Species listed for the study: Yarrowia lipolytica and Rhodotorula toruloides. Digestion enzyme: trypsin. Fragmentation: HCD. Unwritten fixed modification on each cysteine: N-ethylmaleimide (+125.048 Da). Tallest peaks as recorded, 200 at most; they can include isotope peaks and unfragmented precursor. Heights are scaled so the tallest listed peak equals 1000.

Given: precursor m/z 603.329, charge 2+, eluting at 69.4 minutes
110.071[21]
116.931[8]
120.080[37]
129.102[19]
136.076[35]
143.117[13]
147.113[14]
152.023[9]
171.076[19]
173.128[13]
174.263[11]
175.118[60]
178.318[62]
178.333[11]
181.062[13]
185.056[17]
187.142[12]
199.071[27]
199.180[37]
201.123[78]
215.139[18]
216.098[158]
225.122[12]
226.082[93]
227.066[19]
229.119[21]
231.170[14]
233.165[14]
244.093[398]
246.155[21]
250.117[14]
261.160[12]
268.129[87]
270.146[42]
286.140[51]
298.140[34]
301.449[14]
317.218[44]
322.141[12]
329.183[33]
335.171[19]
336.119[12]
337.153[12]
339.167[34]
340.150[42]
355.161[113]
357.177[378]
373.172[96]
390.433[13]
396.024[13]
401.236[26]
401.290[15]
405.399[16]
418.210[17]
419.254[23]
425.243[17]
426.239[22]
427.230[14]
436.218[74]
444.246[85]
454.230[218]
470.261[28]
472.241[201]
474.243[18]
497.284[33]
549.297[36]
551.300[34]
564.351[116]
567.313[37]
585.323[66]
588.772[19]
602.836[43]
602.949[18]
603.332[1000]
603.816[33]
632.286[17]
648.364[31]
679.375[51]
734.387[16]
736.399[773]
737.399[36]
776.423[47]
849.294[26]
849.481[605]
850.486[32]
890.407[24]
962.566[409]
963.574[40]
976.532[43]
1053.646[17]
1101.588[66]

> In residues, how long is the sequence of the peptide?
The peptide has 10 residues.

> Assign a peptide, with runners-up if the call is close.
NELIGDYILR
How sure: high
Lower-ranked matches: none found

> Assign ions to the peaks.
imm Y	136.076
y(1)	175.118
a(2)	216.098
b(2)-H2O	226.082
b(2)-NH3	227.066
b(2)	244.093
internal IGD	286.140
a(3)	329.183
internal GDY	336.119
b(3)-H2O	339.167
b(3)-NH3	340.150
b(3)	357.177
y(3)	401.290
y(7)^2+	425.243
b(4)	470.261
y(4)	564.351
precursor^2+	603.332
y(5)	679.375
y(6)	736.399
y(6) isotope	737.399
y(7)	849.481
y(7) isotope	850.486
y(8)	962.566
y(8) isotope	963.574

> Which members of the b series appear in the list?
b2, b3 and b4.

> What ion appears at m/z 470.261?
m/z 470.261, ion b(4), the first 4 residues (NELI), charge 1+.